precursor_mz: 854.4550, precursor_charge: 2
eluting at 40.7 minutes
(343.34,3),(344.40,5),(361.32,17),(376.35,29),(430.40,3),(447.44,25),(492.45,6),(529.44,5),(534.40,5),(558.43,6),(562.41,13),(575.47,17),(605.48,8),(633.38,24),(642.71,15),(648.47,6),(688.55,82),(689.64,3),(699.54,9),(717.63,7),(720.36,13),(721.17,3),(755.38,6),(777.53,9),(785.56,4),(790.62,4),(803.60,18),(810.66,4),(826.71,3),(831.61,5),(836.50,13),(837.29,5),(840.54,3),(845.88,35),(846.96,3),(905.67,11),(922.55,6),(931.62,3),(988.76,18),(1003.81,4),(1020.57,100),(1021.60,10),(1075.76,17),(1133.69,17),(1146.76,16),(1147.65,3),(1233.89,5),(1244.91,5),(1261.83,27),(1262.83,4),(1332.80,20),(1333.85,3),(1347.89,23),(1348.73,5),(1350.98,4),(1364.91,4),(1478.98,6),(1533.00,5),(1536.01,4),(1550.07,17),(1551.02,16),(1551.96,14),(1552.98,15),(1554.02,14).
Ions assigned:
376.35,y1
447.44,y2
575.47,y3
688.55,y4
803.60,y5
931.62,y6
988.76,y7
1075.76,y8
1146.76,y9
1364.91,y10
344.40,b1
562.41,b2
633.38,b3
720.36,b4
777.53,b5
905.67,b6
1020.57,b7
1133.69,b8
1261.83,b9
1332.80,b10
430.40,y2-NH3
558.43,y3-NH3
785.56,y5-H2O
529.44,y8-H2O 2+
1347.89,y10-NH3
534.40,a2
605.48,a3
845.88,parent-H2O 2+
689.64,y4 isotope
721.17,b4 isotope
1021.60,b7 isotope
1147.65,y9 isotope
1262.83,b9 isotope
1333.85,b10 isotope
1348.73,y10-NH3 isotope
Candidate: [TMT6plex]-NW[Dioxidation]ASGQDLQAK[TMT6plex]
Assignment confidence: fairly high, 90%
Chemical formula: C68[13C]8H120N18[15N]2O24; Precursor error: -2.3 ppm; Backbone bonds with an ion: 10 of 10; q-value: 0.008; From protein: NADH dehydrogenase [ubiquinone] 1 alpha subcomplex subunit 7 (Ndufa7, Q9Z1P6); Precursor neutral mass: 1706.895 Da; Residues whose order the peaks leave open: none

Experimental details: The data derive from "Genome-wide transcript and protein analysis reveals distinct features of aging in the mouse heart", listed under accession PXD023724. Species sampled: Mus musculus. Proteins were cut into peptides with trypsin. Peptides were fragmented with CID and the spectra were recorded on Orbitrap Fusion. Fragment masses are of low resolution, good to about 0.5 m/z.